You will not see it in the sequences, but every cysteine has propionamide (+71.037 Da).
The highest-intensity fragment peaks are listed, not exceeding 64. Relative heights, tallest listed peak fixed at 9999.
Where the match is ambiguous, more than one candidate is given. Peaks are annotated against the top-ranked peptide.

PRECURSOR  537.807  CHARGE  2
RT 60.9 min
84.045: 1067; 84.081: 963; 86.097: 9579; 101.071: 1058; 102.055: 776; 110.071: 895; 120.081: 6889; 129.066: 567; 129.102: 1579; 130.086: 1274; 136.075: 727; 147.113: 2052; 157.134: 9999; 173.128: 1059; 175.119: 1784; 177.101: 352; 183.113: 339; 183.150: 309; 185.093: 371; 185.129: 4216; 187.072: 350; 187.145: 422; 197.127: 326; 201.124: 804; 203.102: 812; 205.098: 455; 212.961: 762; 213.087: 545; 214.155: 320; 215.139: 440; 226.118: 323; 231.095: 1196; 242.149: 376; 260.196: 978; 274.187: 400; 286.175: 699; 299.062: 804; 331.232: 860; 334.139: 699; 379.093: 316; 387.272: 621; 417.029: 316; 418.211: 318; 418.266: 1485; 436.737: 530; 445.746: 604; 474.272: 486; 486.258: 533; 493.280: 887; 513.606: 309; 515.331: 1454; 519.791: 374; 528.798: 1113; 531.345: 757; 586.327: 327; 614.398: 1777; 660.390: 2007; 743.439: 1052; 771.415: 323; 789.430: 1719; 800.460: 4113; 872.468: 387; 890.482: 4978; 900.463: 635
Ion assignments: [(147.113, "y1"), (260.196, "y2"), (331.232, "y3"), (418.266, "y4"), (531.345, "y5"), (660.390, "y6"), (789.430, "y7"), (890.482, "y8"), (445.746, "y8^2"), (185.129, "b2"), (286.175, "b3"), (129.102, "y1-H2O"), (130.086, "y1-NH3"), (771.415, "y7-H2O"), (872.468, "y8-H2O"), (436.737, "y8-H2O^2"), (493.280, "y9-H2O^2"), (157.134, "a2"), (528.798, "prec-H2O^2"), (173.128, "internal LS-CO"), (183.113, "internal LS-H2O"), (187.145, "internal LT-CO"), (197.127, "internal LT-H2O"), (201.124, "internal LS"), (203.102, "internal TE-CO"), (213.087, "internal TE-H2O"), (215.139, "internal LT"), (231.095, "internal TE"), (84.045, "imm E-H2O"), (84.081, "imm K-NH3"), (86.097, "imm L/I"), (102.055, "imm E")]
Best match: ALTEELSALK
Conf.: 0.99
Alternatives: none in contention
Formula: C47H83N11O17
Calculated mass: 1073.5968 Da
Intensity explained: 65%
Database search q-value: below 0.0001
Species: Bos taurus
Stretches of unproven order: A1-L2
Apparently also in the isolation window: GAFGEVQLVR, 2+, precursor 538.30. Ions: b2 129.066, y1 175.119, y2 274.187, y3 387.272, y4 515.331, y5 614.398, y6 743.439, y7 800.460

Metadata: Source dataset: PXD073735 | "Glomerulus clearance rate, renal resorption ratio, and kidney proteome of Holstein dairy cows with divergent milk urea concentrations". This sample is of Bos taurus origin. Conditions of this sample: strain: German Holstein; material: kidney cortex and medulla; medium: total mixed ration, 15% crude protein. Digestion: trypsin. Spectra were acquired on Q Exactive HF.